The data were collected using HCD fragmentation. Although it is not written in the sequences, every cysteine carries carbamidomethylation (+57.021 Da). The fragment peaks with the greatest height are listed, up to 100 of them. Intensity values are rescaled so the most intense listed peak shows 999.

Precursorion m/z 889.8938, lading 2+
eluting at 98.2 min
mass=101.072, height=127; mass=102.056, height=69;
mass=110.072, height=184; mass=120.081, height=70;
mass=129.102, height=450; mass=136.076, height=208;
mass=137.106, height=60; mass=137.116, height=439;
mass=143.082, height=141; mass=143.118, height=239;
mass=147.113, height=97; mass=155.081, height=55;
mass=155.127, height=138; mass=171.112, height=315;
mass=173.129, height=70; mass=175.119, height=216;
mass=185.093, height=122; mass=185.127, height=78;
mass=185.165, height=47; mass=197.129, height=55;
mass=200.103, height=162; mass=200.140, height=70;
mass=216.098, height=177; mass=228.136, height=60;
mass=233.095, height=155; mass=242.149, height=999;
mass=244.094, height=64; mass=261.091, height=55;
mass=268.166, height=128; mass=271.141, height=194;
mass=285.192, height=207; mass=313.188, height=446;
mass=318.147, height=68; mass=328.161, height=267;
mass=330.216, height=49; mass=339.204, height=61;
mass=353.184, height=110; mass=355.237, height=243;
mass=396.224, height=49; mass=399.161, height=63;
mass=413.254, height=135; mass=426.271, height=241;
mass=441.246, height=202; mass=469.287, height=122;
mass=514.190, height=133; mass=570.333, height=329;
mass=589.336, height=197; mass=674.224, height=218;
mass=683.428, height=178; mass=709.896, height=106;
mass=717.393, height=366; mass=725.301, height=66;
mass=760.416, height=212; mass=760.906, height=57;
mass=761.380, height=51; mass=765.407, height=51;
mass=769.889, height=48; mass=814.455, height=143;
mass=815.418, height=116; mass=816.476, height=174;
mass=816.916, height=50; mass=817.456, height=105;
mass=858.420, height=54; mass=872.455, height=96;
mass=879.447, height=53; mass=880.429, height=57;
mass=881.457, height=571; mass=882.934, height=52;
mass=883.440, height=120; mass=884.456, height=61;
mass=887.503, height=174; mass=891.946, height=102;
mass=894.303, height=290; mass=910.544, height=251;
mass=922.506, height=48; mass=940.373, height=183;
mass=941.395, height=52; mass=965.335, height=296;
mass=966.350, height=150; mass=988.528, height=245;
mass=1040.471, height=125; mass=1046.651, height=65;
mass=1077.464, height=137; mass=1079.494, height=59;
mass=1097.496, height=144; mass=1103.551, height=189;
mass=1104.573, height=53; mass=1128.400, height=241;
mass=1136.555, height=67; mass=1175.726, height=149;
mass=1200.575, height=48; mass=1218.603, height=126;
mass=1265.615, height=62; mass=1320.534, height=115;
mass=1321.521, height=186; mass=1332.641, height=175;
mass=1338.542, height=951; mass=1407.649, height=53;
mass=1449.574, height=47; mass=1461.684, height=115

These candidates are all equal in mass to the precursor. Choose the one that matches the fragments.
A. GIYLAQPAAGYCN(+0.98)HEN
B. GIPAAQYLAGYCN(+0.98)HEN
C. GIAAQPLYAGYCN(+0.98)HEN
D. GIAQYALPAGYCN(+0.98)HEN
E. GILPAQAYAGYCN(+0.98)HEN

Answer: C (GIAAQPLYAGYCN(+0.98)HEN).

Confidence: confident
Assignments: 101.072 immonium Q, 102.056 immonium E, 110.072 immonium H, 136.076 immonium Y, 143.118 a2, 171.112 b2, 242.149 b3, 244.094 y2-H2O, 271.141 internal AAQ, 285.192 a4, 313.188 b4, 339.204 internal QPL, 399.161 y3, 413.254 a5, 441.246 b5, 514.190 y4, 674.224 y5, 725.301 y12-NH3²⁺, 814.455 b8, 894.303 y7, 965.335 y8, 1128.400 y9, 1265.615 b12, 1320.534 y11-H2O, 1321.521 y11-NH3, 1338.542 y11, 1449.574 y12-NH3